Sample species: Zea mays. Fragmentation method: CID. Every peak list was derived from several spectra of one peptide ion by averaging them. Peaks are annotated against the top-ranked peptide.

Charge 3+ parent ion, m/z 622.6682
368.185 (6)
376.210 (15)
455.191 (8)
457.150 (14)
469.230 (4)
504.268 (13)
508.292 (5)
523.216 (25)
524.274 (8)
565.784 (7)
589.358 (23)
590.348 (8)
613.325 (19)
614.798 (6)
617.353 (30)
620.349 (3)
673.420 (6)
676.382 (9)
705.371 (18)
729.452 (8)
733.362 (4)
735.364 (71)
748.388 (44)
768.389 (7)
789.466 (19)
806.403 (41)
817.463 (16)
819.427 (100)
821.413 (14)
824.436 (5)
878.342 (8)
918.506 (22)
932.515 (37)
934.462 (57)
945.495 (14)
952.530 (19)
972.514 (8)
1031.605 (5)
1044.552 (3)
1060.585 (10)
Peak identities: y(3) +TQK = 376.210; y(4) +Q = 504.268; y(5) +L = 617.353; y(6) +M = 748.388; y(7) +A = 819.427; y(8) +I = 932.515; b(4) = 523.216; b(6) +VL = 735.364; b(6)++ = 368.185; b(7) +A = 806.403; b(8) +Q = 934.462; b(9)++ +I = 524.274
First choice: HQQEVLAQIAMLQTQK
Reliability: 99%
Explained intensity: 60%
Bonds covered: 9 of 15
Stretches of unproven order: H1-E4, V5-L6, T14-K16